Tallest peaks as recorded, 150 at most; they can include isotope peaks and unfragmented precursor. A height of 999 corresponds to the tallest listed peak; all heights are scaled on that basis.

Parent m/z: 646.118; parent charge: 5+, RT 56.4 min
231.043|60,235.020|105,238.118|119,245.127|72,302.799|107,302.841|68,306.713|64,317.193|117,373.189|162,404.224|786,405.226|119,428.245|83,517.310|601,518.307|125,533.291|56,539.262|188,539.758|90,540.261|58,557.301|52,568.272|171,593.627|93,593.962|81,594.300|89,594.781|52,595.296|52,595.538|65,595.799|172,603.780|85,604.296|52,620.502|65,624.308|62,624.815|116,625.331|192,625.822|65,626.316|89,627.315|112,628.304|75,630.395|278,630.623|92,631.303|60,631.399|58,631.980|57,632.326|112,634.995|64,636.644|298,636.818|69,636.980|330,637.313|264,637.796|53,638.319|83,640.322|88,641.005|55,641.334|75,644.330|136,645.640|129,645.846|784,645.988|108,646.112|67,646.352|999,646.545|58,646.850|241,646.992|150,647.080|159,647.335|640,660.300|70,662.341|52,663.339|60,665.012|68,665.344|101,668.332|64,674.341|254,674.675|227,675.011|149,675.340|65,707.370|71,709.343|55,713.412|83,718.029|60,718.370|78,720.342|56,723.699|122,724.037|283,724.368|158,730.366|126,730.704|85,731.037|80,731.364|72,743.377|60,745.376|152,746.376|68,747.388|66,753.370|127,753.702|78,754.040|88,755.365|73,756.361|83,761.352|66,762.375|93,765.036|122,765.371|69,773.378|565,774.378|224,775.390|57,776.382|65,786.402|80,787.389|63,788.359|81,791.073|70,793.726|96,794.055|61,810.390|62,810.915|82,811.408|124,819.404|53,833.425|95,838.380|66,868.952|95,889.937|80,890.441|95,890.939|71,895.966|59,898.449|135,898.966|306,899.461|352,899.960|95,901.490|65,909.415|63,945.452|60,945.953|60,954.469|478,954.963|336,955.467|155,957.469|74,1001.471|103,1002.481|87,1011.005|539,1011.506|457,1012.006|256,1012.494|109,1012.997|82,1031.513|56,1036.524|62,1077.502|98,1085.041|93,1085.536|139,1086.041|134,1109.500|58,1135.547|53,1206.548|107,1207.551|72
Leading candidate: IERSASEPSLHRTQADELPAC(+305.07)LLSAAR
Estimated confidence: high
Explained intensity: 44%
Cleavages seen: 14 of 26
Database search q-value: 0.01
Protein: Serine/threonine-protein kinase A-Raf (Araf, P04627)
Protein's organism: Mus musculus
Observed mass: 3225.554 Da
Order taken from the database: I1-A5, P8-S9, L10-H11, R12-D16, A25-R27
Labelled peaks: y3 = 317.193 | y4 = 404.224 | y4 13C = 405.226 | y5 = 517.310 | b5 = 557.301 | b16+++ = 593.627 | b16+++ 13C = 593.962 | b16+++ 13C2 = 594.300 | y9-H2O++ = 594.781 | b11-H2O++ = 595.296 | b11-NH3++ = 595.799 | y9++ = 603.780 | b11++ = 604.296 | b6-H2O = 626.316 | b6-NH3 = 627.315 | y6 = 630.395 | y6 13C = 631.399 | b17+++ = 636.644 | b17+++ 13C = 636.980 | b17+++ 13C2 = 637.313 | b6 = 644.330 | precursor^5 = 646.112 | b18+++ = 674.341 | b18+++ 13C = 674.675 | b18+++ 13C2 = 675.011 | b18+++ 13C3 = 675.340 | b20+++ = 730.366 | b20+++ 13C = 730.704 | b20+++ 13C2 = 731.037 | a7 = 745.376 | a7 13C = 746.376 | b7-H2O = 755.365 | b7-NH3 = 756.361 | b7 = 773.378 | b7 13C = 774.378 | b16++ = 889.937 | b16++ 13C = 890.441 | b16++ 13C2 = 890.939 | b17-H2O++ = 945.452 | b17-H2O++ 13C = 945.953 | b17++ = 954.469 | b17++ 13C = 954.963 | b17++ 13C2 = 955.467 | b9 = 957.469 | y16-H2O++ = 1001.471 | b18++ = 1011.005 | b18++ 13C = 1011.506 | b18++ 13C2 = 1012.006 | y8 = 1109.500 | y18++ = 1135.547 | y9 = 1206.548 | y9 13C = 1207.551

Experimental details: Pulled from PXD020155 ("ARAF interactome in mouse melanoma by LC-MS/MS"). The sample analysed here came from Mus musculus. Experimental condition: strain: NRAS-mutated mouse melanoma cells; material: cultured melanoma cells; medium: HAM F-12 with 10% fetal bovine serum; extract: anti-ARAF immunoprecipitation, on-bead tryptic digest. The protein sample was treated with trypsin for digestion. Note that the data were acquired on Q Exactive HF-X with HCD fragmentation.